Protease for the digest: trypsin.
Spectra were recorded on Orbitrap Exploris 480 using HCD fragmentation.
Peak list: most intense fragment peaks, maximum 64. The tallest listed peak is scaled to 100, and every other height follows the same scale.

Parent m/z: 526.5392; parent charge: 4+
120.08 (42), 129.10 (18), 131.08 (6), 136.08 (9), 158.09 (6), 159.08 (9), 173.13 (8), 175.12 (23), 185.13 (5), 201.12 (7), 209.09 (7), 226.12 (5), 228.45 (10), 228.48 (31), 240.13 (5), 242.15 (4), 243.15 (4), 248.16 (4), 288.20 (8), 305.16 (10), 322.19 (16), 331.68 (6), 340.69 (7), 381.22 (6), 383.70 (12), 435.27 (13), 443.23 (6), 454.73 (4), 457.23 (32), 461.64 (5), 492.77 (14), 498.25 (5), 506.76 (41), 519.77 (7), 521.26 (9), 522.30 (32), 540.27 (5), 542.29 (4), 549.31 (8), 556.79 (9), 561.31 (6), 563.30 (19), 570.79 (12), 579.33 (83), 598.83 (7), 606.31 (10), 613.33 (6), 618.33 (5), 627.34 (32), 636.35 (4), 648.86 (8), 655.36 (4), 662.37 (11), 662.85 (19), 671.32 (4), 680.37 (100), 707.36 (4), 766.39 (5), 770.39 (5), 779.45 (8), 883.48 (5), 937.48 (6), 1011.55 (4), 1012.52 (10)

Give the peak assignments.
y(1) 175.12; y(2) 322.19; y(3) 435.27; y(4) 522.30; y(5) 579.33; y(6) 680.37; y(6)^2 340.69; y(7) 779.45; b(2) 243.15; b(5) 542.29; b(7) 766.39; b(7)^2 383.70; b(8)^2 457.23; b(9) 1012.52; b(9)^2 506.76; b(10)^2 563.30; b(11)^2 598.83; b(12)^2 627.34; b(13)^2 662.85; y(1)-NH3 158.09; y(5)-H2O 561.31; y(6)-H2O 662.37; y(6)-H2O^2 331.68; y(7)-H2O^2 381.22; b(2)-NH3 226.12; b(9)-NH3^2 498.25; b(12)-H2O^2 618.33; int(TG-CO) 131.08; int(TG) 159.08; int(LS-CO) 173.13; int(AL) 185.13; int(LS) 201.12; int(IAG) 242.15; imm(F) 120.08

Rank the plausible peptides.
NKDALSHFVIAGAVTGSLFR 98%

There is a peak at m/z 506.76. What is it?
At m/z 506.76: b(9)^2, corresponding to the first 9 residues (NKDALSHFV), charge 2+.